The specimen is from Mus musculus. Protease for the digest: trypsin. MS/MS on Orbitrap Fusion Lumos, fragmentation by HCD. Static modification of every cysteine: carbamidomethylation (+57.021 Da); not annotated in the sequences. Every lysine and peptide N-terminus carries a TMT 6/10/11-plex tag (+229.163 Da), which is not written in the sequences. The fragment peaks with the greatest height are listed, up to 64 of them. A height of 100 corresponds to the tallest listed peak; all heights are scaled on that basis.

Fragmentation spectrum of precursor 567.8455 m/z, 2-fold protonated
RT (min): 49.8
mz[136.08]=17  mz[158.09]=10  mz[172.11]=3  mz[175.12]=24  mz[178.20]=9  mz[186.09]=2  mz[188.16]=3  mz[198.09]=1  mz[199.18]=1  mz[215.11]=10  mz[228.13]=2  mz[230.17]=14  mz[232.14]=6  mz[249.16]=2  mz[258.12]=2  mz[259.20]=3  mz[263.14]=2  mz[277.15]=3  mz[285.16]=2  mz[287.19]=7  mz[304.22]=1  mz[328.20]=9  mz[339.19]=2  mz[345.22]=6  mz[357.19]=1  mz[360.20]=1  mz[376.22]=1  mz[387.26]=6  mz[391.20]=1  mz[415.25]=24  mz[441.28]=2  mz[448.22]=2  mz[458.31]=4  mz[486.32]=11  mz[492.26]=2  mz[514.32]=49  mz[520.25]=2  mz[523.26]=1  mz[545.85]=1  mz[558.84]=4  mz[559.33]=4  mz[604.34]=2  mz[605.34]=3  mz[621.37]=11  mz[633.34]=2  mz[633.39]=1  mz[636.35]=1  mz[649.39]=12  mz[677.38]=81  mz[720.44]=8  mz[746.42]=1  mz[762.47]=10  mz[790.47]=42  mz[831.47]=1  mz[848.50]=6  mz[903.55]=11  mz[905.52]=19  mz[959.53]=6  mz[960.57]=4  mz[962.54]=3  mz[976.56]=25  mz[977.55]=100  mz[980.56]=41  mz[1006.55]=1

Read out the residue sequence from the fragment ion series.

Converting the precursor at m/z 567.8455 (2+) to neutral mass gives 1133.676 Da.

y-ion ladder, read starting at the C-terminus, from H2O plus a proton (19.018):
y1 175.12: +156.10 = R
y2 232.14: +57.02 = G
y3 345.22: +113.08 = L/I
y4 458.31: +113.09 = L/I
y5 621.37: +163.06 = Y
y6 720.44: +99.07 = V
y7 848.50: +128.06 = Q
The gap from the last y ion to the whole peptide (MH+) is 286.18, which corresponds to G with the terminal +229.16

We read the b series from the N-terminus, starting from a proton (1.007):
b1 287.19: +286.18 = G with the terminal +229.16
b2 415.25: +128.06 = Q
b3 514.32: +99.07 = V
b4 677.38: +163.06 = Y
b5 790.47: +113.09 = L/I
b6 903.55: +113.08 = L/I
b7 960.57: +57.02 = G
The whole peptide (MH+ - H2O) lies 156.10 above the last b ion, matching R

Record: peptide GQVYILGR, matched; mass 1133.676 Da, calculated. The steps do not tell L from I, so the letters chosen there are not shown by the ladders.

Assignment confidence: 0.99
Labelled peaks: 175.12 is y(1), 232.14 is y(2), 345.22 is y(3), 458.31 is y(4), 621.37 is y(5), 720.44 is y(6), 848.50 is y(7), 287.19 is b(1), 415.25 is b(2), 514.32 is b(3), 677.38 is b(4), 790.47 is b(5), 903.55 is b(6), 960.57 is b(7), 158.09 is y(1)-NH3, 215.11 is y(2)-NH3, 328.20 is y(3)-NH3, 441.28 is y(4)-NH3, 604.34 is y(5)-NH3, 831.47 is y(7)-NH3, 259.20 is a(1), 387.26 is a(2), 486.32 is a(3), 649.39 is a(4), 762.47 is a(5), 558.84 is p-H2O 2+, 559.33 is p-NH3 2+, 228.13 is internal-QV, 249.16 is internal-YI-CO, 263.14 is internal-VY, 277.15 is internal-YI, 376.22 is internal-VYI, 391.20 is internal-QVY, 136.08 is imm(Y), 230.17 is intact tag